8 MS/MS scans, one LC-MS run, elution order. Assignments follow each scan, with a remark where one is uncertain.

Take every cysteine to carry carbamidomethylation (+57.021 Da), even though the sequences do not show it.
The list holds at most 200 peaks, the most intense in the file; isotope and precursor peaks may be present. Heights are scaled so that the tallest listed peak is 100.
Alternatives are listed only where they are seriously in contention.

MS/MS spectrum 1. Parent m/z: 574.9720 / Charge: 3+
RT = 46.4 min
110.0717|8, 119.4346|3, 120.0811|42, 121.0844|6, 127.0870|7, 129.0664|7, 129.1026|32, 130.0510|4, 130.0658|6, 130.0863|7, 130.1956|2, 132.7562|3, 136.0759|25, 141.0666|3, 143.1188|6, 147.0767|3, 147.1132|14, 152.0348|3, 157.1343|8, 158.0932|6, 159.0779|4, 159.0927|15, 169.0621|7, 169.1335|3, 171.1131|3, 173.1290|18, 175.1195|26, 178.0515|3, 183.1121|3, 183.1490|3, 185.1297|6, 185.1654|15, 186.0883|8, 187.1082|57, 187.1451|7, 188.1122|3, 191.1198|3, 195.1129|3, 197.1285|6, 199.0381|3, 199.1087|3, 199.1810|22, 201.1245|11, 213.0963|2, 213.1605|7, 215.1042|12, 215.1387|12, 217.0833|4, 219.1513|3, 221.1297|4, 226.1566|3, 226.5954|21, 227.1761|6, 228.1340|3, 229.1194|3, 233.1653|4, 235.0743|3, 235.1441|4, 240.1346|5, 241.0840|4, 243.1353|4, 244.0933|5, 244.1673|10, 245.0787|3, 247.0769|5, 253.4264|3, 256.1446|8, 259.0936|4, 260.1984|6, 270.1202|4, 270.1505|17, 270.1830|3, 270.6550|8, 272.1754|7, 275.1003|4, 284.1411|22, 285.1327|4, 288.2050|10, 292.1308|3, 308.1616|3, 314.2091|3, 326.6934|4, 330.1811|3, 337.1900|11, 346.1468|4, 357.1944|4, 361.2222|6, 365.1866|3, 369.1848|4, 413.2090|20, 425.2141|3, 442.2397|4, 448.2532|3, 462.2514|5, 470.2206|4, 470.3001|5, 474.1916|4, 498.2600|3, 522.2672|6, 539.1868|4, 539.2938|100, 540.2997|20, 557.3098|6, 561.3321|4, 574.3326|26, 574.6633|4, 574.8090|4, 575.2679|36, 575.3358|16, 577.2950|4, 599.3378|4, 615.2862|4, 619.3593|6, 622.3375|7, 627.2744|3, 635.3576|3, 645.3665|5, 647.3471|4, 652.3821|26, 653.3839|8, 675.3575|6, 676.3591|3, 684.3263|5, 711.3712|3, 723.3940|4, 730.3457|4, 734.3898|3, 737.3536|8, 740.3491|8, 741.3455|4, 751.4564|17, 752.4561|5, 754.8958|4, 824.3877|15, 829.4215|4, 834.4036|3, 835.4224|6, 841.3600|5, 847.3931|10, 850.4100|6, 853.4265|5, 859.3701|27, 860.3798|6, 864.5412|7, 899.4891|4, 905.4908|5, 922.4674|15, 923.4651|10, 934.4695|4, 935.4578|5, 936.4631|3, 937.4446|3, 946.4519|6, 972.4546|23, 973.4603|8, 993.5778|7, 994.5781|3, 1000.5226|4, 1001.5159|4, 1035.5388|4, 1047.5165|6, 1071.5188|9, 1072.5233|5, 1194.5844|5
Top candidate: DVEEEKEIVLPN(-nh3)GIR - 70%
Peak assignments: 158.09 -> y1-NH3 | 175.12 -> y1 | 187.11 -> a2 | 188.11 -> a2 13C | 215.10 -> b2 | 270.15 -> y5(2+) | 270.66 -> y5(2+) 13C | 288.21 -> y2 | 308.16 -> int LPN(-nh3) | 326.69 -> y6(2+) | 425.21 -> y4-NH3 | 442.24 -> y4 | 470.30 -> int KEIV | 522.27 -> y5-NH3 | 539.29 -> y5 | 540.30 -> y5 13C | 561.33 -> y10(2+) | 635.36 -> y6-NH3 | 652.38 -> y6 | 653.38 -> y6 13C | 751.46 -> y7 | 752.46 -> y7 13C | 754.90 -> y13(2+) | 841.36 -> b7-H2O | 859.37 -> b7 | 860.38 -> b7 13C | 864.54 -> y8 | 972.45 -> b8 | 973.46 -> b8 13C | 993.58 -> y9 | 994.58 -> y9 13C | 1071.52 -> b9 | 1072.52 -> b9 13C

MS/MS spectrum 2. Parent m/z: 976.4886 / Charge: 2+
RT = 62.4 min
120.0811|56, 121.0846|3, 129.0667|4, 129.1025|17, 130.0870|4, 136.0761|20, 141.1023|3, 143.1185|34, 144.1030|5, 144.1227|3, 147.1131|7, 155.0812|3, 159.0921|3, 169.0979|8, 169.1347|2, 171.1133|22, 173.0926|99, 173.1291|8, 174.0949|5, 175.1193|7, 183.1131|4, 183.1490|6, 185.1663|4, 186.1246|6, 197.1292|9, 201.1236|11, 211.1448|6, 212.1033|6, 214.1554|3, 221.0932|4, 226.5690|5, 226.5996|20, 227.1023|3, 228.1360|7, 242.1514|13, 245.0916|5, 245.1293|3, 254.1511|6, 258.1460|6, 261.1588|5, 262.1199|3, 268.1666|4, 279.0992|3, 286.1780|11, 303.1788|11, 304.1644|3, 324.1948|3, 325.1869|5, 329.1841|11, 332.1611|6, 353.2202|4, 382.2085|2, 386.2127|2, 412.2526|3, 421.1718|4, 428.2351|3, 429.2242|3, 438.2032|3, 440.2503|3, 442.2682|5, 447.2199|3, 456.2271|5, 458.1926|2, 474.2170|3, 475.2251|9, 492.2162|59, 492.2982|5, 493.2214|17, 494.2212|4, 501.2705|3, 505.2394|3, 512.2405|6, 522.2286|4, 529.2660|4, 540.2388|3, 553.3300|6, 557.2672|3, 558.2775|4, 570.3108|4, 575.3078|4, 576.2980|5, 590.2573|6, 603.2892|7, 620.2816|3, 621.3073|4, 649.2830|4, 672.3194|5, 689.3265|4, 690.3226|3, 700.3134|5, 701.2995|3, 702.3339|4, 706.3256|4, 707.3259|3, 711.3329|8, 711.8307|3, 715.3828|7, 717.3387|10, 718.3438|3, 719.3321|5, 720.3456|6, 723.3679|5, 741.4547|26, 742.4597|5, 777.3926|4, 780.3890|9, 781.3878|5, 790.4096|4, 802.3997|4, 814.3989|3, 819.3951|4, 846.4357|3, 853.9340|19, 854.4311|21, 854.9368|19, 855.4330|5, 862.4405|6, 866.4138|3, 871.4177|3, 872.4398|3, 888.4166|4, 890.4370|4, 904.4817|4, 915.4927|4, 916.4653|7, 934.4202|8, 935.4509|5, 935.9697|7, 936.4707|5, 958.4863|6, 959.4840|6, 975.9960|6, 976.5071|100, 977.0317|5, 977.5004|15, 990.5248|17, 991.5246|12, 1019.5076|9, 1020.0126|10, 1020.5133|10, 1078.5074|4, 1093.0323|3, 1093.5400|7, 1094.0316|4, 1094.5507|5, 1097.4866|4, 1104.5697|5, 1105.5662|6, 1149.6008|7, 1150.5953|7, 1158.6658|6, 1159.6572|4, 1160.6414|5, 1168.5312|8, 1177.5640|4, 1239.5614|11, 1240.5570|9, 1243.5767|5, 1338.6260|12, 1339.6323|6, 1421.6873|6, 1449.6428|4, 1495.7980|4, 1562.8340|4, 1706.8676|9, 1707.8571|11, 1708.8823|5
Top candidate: FKEEDGIDYAAVTVQLPG - 99%
Peak assignments: 120.08 -> imm F | 121.08 -> imm F 13C | 136.08 -> imm Y | 155.08 -> y2-H2O | 173.09 -> y2 | 174.09 -> y2 13C | 242.15 -> int AAV | 268.17 -> y3-H2O | 286.18 -> y3 | 329.18 -> int TVQ | 421.17 -> int DYAA | 442.27 -> int TVQL | 540.24 -> b9-H2O(2+) | 620.28 -> b11(2+) | 649.28 -> b5 | 711.33 -> b13-H2O(2+) | 711.83 -> b13-H2O(2+) 13C | 720.35 -> b13(2+) | 819.40 -> b7 | 890.44 -> b16(2+) | 934.42 -> b8 | 1097.49 -> b9 | 1168.53 -> b10 | 1239.56 -> b11 | 1240.56 -> b11 13C | 1338.63 -> b12 | 1339.63 -> b12 13C | 1421.69 -> b13-H2O

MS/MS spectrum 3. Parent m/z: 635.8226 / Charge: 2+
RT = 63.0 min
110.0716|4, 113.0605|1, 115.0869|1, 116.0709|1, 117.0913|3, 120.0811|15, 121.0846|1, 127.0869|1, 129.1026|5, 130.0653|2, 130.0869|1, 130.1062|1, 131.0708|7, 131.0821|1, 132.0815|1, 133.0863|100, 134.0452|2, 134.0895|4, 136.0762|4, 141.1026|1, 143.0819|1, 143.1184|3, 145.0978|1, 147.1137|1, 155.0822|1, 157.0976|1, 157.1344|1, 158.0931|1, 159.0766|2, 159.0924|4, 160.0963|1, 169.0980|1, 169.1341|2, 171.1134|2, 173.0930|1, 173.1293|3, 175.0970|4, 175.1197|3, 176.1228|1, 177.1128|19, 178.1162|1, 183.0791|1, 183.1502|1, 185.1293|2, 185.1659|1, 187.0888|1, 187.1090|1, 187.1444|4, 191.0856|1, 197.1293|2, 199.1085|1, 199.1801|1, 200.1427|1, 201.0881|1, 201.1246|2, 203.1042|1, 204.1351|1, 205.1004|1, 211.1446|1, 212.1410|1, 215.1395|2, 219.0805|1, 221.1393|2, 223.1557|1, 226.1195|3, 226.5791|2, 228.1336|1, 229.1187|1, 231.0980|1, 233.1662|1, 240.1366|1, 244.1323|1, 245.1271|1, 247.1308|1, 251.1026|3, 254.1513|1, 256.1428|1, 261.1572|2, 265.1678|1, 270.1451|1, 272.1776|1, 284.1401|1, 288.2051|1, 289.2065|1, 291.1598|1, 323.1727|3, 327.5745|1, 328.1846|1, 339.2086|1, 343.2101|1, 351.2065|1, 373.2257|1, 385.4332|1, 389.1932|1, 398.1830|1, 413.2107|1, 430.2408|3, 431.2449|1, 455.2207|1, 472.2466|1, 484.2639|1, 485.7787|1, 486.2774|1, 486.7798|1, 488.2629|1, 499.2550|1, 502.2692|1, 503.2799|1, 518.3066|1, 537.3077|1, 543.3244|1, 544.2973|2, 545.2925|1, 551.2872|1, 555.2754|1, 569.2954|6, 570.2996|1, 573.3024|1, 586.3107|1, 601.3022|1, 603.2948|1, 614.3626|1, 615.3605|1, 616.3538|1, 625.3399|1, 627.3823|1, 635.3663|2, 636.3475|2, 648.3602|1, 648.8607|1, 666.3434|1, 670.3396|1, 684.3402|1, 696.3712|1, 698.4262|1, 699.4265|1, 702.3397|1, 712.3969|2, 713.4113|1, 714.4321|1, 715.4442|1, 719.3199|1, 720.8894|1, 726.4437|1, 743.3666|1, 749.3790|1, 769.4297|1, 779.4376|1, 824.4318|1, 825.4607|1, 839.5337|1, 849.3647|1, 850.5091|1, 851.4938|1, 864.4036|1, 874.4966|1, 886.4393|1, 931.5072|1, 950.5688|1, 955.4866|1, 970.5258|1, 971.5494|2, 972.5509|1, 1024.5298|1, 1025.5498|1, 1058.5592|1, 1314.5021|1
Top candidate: EAPVGFTPPQLD - 75%
Peak assignments: 120.08 -> imm F | 121.08 -> imm F 13C | 134.05 -> y1 | 173.09 -> a2 | 183.08 -> b2-H2O | 201.09 -> b2 | 229.12 -> y2-H2O | 247.13 -> y2 | 270.15 -> a3 | 455.22 -> y4-NH3 | 472.25 -> y4 | 551.29 -> y5-H2O | 569.30 -> y5 | 570.30 -> y5 13C | 573.30 -> a6 | 601.30 -> b6 | 670.34 -> y6 | 684.34 -> b7-H2O | 702.34 -> b7 | 955.49 -> y9-H2O | 1024.53 -> b10

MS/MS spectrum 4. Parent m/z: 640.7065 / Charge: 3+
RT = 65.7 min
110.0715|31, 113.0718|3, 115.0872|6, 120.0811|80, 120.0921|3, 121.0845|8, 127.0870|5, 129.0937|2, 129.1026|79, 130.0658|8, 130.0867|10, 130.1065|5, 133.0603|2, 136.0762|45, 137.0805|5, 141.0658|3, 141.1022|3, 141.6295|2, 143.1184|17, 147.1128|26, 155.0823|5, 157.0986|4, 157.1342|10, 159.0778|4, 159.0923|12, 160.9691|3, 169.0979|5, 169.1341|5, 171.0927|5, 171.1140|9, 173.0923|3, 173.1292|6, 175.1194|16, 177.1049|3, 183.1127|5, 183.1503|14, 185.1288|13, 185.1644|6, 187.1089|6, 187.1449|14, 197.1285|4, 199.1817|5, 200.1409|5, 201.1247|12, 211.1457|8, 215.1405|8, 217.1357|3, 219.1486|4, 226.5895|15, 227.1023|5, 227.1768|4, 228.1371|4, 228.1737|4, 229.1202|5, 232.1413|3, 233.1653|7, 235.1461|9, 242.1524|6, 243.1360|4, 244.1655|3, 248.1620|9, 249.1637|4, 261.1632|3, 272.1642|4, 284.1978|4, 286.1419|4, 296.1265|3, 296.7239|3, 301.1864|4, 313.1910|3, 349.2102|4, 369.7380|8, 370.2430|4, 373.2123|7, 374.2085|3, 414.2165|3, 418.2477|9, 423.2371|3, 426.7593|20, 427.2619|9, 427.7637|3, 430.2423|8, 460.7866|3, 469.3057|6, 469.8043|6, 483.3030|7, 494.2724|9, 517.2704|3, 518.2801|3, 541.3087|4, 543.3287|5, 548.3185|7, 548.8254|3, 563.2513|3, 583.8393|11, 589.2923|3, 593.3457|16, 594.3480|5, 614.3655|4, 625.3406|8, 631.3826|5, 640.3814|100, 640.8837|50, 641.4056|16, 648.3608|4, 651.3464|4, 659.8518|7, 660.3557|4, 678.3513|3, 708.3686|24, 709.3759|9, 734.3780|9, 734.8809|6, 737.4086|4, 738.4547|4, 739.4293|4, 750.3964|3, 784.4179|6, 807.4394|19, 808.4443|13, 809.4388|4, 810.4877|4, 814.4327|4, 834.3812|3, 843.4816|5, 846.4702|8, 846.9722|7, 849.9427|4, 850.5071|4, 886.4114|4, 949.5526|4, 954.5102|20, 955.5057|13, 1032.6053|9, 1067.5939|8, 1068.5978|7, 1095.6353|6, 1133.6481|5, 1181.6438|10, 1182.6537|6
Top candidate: KVFLLHNLFVDVATFR picked at isotope +1 - 99%
Peak assignments: 110.07 -> imm H | 120.08 -> imm F | 121.08 -> imm F 13C | 175.12 -> y1 | 211.15 -> b2-NH3 | 228.17 -> b2 | 272.16 -> int VAT | 286.14 -> int DVA | 369.74 -> b6(2+) | 370.24 -> b6(2+) 13C | 418.25 -> b7-NH3(2+) | 423.24 -> y3 | 426.76 -> b7(2+) | 427.26 -> b7(2+) 13C | 427.76 -> b7(2+) 13C2 | 483.30 -> b8(2+) | 494.27 -> y4 | 548.32 -> b9-NH3(2+) | 548.83 -> b9-NH3(2+) 13C | 593.35 -> y5 | 594.35 -> y5 13C | 651.35 -> y11-NH3(2+) | 659.85 -> y11(2+) | 660.36 -> y11(2+) 13C | 708.37 -> y6 | 709.38 -> y6 13C | 807.44 -> y7 | 808.44 -> y7 13C | 846.47 -> y14(2+) | 846.97 -> y14(2+) 13C | 954.51 -> y8 | 955.51 -> y8 13C | 1067.59 -> y9 | 1068.60 -> y9 13C | 1095.64 -> b9-NH3 | 1181.64 -> y10 | 1182.65 -> y10 13C

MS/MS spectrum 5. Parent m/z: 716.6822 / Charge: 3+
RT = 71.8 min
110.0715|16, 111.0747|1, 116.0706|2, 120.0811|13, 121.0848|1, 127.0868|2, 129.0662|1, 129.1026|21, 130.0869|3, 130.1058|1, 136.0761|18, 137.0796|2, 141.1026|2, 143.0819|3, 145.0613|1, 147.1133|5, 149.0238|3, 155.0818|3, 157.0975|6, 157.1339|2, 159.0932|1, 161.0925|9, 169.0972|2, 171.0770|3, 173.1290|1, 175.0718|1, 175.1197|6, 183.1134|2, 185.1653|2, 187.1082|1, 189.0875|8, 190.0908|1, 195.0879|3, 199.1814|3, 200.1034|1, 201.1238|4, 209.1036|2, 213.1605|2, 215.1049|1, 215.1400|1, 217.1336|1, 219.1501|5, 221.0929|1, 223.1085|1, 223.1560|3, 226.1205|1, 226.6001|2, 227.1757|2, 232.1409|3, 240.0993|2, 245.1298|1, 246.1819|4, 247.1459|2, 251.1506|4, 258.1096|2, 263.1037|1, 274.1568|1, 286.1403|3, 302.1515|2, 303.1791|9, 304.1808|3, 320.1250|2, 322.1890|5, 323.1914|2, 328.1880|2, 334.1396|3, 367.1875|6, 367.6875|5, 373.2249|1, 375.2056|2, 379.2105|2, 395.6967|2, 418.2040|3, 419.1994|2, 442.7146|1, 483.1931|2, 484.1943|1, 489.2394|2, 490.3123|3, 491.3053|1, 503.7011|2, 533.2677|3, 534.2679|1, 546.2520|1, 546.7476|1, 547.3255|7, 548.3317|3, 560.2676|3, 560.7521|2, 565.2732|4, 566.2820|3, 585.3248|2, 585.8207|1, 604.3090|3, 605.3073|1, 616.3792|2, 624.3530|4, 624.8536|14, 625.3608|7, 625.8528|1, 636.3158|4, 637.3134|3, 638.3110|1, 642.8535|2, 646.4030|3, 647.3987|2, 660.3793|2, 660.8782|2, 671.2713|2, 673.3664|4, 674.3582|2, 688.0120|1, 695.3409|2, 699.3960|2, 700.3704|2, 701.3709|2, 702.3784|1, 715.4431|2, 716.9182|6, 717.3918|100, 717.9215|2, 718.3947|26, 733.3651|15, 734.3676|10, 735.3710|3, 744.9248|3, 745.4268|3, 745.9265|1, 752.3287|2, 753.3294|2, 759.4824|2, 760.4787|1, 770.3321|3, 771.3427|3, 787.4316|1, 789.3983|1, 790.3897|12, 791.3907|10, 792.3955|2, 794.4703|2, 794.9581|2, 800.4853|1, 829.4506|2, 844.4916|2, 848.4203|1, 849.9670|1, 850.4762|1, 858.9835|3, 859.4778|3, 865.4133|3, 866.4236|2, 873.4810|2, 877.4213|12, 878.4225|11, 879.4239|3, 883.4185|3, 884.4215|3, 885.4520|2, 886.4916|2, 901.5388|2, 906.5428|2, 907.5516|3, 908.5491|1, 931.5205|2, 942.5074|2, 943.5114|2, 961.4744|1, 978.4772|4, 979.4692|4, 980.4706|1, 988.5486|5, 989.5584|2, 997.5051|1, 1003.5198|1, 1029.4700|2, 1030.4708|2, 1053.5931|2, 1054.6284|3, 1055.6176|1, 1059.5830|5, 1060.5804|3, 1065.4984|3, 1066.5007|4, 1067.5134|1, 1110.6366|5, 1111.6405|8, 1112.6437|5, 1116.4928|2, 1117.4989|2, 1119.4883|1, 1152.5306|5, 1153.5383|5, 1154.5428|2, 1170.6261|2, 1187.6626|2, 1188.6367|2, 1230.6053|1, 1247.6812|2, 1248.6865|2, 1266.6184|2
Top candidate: TSYGFDVLLSSTSGPAFN(deam)AGR - 99%
Peak assignments: 120.08 -> imm F | 121.08 -> imm F 13C | 136.08 -> imm Y | 137.08 -> imm Y 13C | 161.09 -> a2 | 171.08 -> b2-H2O | 175.12 -> y1 | 189.09 -> b2 | 190.09 -> b2 13C | 226.12 -> int GPA | 232.14 -> y2 | 303.18 -> y3 | 304.18 -> y3 13C | 320.13 -> int GFD | 328.19 -> int DVL | 334.14 -> b3-H2O | 367.19 -> y7(2+) | 367.69 -> y7(2+) 13C | 395.70 -> y8(2+) | 418.20 -> y4 | 565.27 -> y5 | 566.28 -> y5 13C | 636.32 -> y6 | 637.31 -> y6 13C | 638.31 -> y6 13C2 | 671.27 -> b6 | 733.37 -> y7 | 734.37 -> y7 13C | 735.37 -> y7 13C2 | 752.33 -> b7-H2O | 770.33 -> b7 | 790.39 -> y8 | 791.39 -> y8 13C | 792.40 -> y8 13C2 | 865.41 -> b8-H2O | 866.42 -> b8-H2O 13C | 877.42 -> y9 | 878.42 -> y9 13C | 879.42 -> y9 13C2 | 883.42 -> b8 | 884.42 -> b8 13C | 978.48 -> y10 | 1065.50 -> y11 | 1152.53 -> y12 | 1153.54 -> y12 13C | 1154.54 -> y12 13C2

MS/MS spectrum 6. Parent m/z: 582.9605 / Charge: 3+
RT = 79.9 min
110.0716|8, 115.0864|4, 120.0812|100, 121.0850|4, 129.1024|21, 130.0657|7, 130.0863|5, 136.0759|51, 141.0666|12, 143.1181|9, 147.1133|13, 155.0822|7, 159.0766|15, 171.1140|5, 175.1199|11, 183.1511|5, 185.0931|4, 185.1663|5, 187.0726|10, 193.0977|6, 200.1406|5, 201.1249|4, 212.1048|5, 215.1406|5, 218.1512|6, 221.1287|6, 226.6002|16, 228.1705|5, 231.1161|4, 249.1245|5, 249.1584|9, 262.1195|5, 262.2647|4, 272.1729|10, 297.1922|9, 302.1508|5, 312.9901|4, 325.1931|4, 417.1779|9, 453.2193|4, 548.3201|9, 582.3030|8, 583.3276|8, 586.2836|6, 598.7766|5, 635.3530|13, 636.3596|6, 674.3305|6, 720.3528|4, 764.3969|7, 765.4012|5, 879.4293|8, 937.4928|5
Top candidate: FTFGIPGFDESYLPR picked at isotope +1 - 99%
Peak assignments: 120.08 -> imm F | 121.09 -> imm F 13C | 136.08 -> imm Y | 143.12 -> int GI-CO | 155.08 -> int PG | 171.11 -> int GI | 175.12 -> y1 | 221.13 -> a2 | 231.12 -> b2-H2O | 249.12 -> b2 | 272.17 -> y2 | 302.15 -> int PGF | 417.18 -> int PGFD | 453.22 -> b4 | 548.32 -> y4 | 635.35 -> y5 | 636.36 -> y5 13C | 764.40 -> y6 | 765.40 -> y6 13C | 879.43 -> y7

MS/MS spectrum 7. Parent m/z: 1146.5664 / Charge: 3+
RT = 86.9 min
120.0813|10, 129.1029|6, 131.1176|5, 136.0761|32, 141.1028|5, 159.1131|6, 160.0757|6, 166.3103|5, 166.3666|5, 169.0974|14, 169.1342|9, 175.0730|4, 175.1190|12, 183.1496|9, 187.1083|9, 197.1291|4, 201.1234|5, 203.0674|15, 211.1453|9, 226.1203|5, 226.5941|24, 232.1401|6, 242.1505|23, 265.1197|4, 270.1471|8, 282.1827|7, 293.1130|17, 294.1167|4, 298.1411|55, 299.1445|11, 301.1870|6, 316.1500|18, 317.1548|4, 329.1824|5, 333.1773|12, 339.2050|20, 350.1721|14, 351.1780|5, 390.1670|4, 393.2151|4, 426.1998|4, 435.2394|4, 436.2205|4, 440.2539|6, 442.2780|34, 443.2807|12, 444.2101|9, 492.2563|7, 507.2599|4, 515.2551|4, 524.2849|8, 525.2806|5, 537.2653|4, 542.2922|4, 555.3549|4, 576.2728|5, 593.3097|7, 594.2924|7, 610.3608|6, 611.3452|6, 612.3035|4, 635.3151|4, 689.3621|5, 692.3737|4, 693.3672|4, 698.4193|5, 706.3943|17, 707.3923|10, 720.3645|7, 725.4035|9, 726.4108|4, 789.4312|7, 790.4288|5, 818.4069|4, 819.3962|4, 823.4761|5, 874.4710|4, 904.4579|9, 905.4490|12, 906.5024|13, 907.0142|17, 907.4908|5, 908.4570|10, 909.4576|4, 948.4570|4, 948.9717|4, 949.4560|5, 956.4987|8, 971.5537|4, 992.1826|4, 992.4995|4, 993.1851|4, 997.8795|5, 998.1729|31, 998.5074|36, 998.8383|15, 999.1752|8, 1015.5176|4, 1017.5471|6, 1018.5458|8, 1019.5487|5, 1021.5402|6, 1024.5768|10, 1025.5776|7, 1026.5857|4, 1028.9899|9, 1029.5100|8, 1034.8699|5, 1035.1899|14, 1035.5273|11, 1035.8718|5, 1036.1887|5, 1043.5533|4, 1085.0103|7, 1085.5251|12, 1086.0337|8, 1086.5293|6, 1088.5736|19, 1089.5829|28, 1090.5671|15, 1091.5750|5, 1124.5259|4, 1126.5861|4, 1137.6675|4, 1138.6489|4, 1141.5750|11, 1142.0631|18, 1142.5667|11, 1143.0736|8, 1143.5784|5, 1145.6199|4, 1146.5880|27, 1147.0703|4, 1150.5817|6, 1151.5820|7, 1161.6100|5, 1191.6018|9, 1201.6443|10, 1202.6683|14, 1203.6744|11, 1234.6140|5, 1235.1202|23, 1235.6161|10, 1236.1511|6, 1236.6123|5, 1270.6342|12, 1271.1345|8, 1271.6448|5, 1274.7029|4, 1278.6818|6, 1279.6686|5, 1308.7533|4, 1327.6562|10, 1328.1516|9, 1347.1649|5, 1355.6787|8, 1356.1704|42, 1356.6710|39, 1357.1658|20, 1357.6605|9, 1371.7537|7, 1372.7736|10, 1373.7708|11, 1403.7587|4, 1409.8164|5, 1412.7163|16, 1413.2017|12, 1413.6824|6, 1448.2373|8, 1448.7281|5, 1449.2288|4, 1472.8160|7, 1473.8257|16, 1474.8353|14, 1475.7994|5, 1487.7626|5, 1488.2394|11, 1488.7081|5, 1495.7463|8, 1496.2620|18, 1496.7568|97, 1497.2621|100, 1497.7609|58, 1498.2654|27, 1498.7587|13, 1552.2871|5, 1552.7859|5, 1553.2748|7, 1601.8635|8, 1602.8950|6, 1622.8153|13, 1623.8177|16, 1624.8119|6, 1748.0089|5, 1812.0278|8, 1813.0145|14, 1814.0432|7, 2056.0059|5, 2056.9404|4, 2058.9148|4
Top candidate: DSIQPALGN(deam)ASVIICCIGASEKEISDITGPYR picked at isotope +2 - 90%
Peak assignments: 136.08 -> imm Y | 175.07 -> a2 | 175.12 -> y1 | 203.07 -> b2 | 242.15 -> int ALG | 282.18 -> int PAL | 298.14 -> b3-H2O | 299.14 -> b3-H2O 13C | 316.15 -> b3 | 317.15 -> b3 13C | 329.18 -> int SIQ | 339.21 -> int IQP | 426.20 -> b4-H2O | 435.24 -> y3 | 444.21 -> b4 | 492.26 -> y4 | 576.27 -> y5-NH3 | 593.31 -> y5 | 594.29 -> b6-H2O | 612.30 -> b6 | 689.36 -> y6-NH3 | 706.39 -> y6 | 707.39 -> y6 13C | 725.40 -> b7 | 726.41 -> b7 13C | 908.46 -> y8 | 909.46 -> y8 13C | 948.46 -> y17(2+) | 1021.54 -> y9 | 1085.01 -> y19(2+) | 1141.58 -> y20(2+) | 1150.58 -> y10 | 1151.58 -> y10 13C | 1234.61 -> y22(2+) | 1235.12 -> y22(2+) 13C | 1235.62 -> y22(2+) 13C2 | 1278.68 -> y11 | 1327.66 -> y24(2+) | 1328.15 -> y24(2+) 13C | 1347.16 -> y25-H2O(2+) | 1356.17 -> y25(2+) | 1356.67 -> y25(2+) 13C | 1357.17 -> y25(2+) 13C2 | 1357.66 -> y25(2+) 13C3 | 1412.72 -> y26(2+) | 1413.68 -> b27-NH3(2+) | 1448.24 -> y27(2+) | 1448.73 -> y27(2+) 13C | 1449.23 -> y27(2+) 13C2 | 1487.76 -> y28-H2O(2+) | 1488.24 -> y28-NH3(2+) | 1496.76 -> y28(2+) | 1497.26 -> y28(2+) 13C | 1497.76 -> y28(2+) 13C2 | 1498.27 -> y28(2+) 13C3 | 1552.29 -> y29-NH3(2+) | 1552.79 -> y29-NH3(2+) 13C | 1553.27 -> y29-NH3(2+) 13C2 | 1622.82 -> y15 | 1623.82 -> y15 13C | 1624.81 -> y15 13C2

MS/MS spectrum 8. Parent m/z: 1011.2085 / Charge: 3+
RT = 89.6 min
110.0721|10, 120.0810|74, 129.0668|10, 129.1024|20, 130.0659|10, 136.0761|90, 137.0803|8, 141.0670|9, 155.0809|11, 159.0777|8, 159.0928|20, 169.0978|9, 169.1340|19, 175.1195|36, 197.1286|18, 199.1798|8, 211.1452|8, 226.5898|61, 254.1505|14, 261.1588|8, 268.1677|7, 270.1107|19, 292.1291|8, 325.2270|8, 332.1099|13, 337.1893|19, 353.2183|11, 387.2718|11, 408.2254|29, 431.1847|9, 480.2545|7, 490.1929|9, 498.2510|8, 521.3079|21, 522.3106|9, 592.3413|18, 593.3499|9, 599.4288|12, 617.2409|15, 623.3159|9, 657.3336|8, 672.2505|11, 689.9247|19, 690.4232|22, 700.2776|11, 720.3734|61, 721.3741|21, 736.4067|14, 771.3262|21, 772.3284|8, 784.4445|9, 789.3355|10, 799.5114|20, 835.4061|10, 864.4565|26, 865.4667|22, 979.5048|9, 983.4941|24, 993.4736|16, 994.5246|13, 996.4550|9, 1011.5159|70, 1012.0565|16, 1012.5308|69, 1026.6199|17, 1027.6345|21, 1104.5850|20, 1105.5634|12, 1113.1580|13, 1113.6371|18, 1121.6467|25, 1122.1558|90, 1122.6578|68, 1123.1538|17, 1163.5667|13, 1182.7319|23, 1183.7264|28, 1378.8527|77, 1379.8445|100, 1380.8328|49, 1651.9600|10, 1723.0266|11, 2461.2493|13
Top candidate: ADSDEVTAPPAAAIAGSQPVGVN(deam)IAELVLVR - 85%
Peak assignments: 159.08 -> a2 | 175.12 -> y1 | 254.15 -> int PVG | 332.11 -> int SDE | 337.19 -> int APPA | 387.27 -> y3 | 408.23 -> int PPAAA | 431.18 -> int SDEV | 599.43 -> y5 | 617.24 -> b6 | 690.42 -> y13(2+) | 700.28 -> b7-H2O | 771.33 -> b8-H2O | 772.33 -> b8-H2O 13C | 789.34 -> b8 | 799.51 -> y7 | 1027.63 -> y9 | 1113.16 -> y23-H2O(2+) | 1113.64 -> y23-NH3(2+) | 1122.16 -> y23(2+) | 1122.66 -> y23(2+) 13C | 1123.15 -> y23(2+) 13C2 | 1183.73 -> y11 | 1379.84 -> y13 | 1651.96 -> y16

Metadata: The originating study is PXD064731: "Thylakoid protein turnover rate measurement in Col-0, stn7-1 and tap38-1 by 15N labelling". Sample from Arabidopsis thaliana. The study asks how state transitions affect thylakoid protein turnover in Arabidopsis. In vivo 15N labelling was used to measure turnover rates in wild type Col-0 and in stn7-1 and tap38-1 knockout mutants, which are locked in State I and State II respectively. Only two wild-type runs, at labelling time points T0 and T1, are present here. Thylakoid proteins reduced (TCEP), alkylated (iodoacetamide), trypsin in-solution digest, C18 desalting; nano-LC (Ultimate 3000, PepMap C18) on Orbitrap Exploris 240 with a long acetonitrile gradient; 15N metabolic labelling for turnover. Sample details: strain: Col-0; genotype: wild type; treatment: 15N metabolic labelling. The proteins were cleaved with trypsin. Acquired on Orbitrap Exploris 240 with HCD.